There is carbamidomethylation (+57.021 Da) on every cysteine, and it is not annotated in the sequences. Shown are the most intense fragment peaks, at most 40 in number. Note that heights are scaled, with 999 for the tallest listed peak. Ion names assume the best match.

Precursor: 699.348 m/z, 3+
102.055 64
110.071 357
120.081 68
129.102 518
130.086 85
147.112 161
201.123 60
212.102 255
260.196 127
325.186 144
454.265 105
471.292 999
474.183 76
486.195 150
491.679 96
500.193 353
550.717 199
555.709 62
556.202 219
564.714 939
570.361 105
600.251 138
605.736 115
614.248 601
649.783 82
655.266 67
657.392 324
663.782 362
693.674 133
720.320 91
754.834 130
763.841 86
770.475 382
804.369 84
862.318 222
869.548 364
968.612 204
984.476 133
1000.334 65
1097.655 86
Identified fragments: 147.112: y1, 260.196: y2, 471.292: y4, 570.361: y5, 657.392: y6, 770.475: y7, 869.548: y8, 968.612: y9, 1097.655: y10, 984.476: y17^2+, 474.183: b4, 862.318: b7, 500.193: b8^2+, 564.714: b9^2+, 614.248: b10^2+, 663.782: b11^2+, 720.320: b12^2+, 763.841: b13^2+, 129.102: y1-18, 130.086: y1-17, 454.265: y4-17, 491.679: b8-17^2+, 555.709: b9-18^2+, 556.202: b9-17^2+, 605.736: b10-17^2+, 655.266: b11-17^2+, 754.834: b13-18^2+, 804.369: b14-18^2+, 693.674: p-17^3+, 201.123: int. IS, 212.102: int. PN, 325.186: int. PNL, 102.055: immonium E, 110.071: immonium H
Proposed peptides:
- KDDDSWDHEVVISVPNLK (0.99)
Molecular formula: C92H142N24O32; Intensity explained: 92%; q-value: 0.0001; Measured neutral mass: 2095.022 Da

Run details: This sample is of Marchantia polymorpha origin. Sample details: run type: fraction series; material: thallus with rhizoids; pooled conditions: Tak-1, Tak-2, Mpfer-1, Mpmri-1; extract: strong cation exchange fractionation; fraction: SCX fraction 7. enzyme=trypsin. Which instrument and fragmentation? Q Exactive Plus and HCD.